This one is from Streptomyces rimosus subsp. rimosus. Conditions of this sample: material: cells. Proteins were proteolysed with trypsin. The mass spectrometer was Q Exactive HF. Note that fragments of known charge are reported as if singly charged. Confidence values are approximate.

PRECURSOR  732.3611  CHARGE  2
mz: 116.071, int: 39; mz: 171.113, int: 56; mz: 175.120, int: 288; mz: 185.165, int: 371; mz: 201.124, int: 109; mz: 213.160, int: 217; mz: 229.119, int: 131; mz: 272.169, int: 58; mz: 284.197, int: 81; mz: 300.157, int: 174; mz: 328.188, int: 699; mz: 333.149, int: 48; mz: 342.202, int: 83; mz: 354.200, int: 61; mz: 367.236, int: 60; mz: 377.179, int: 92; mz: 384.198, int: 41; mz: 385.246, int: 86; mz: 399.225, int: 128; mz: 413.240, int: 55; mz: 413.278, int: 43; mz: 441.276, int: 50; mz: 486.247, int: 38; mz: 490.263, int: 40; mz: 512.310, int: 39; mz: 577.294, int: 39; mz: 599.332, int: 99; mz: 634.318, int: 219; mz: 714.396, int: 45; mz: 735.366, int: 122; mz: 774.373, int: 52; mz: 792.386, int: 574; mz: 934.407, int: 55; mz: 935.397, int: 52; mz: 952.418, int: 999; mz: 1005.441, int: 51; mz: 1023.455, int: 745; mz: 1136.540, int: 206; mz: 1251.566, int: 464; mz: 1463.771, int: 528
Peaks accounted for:
175.120: y1
185.165: a2
201.124: internal-SI
213.160: b2
229.119: internal-LD
300.157: internal-DLA
328.188: b3
342.202: internal-LDL
377.179: y3
413.240: internal-LDLA
413.278: a4
441.276: b4
490.263: y4
512.310: b5
577.294: y5
634.318: y6
735.366: y7
774.373: y8-H2O
792.386: y8
934.407: y9-H2O
935.397: y9-NH3
952.418: y9
1005.441: y10-H2O
1023.455: y10
1136.540: y11
1251.566: y12
First choice: VLDLAC[+57.0215]GTGSISDR
Certainty: high
Close rivals: none close
Modified residues: carbamidomethylation on C6; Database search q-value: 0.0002; Protein: C-methyltransferase CouO (couO2, A0ABY3YZ07); Position in protein: 49-62; Species: Streptomyces rimosus; Observed mass: 1462.708 Da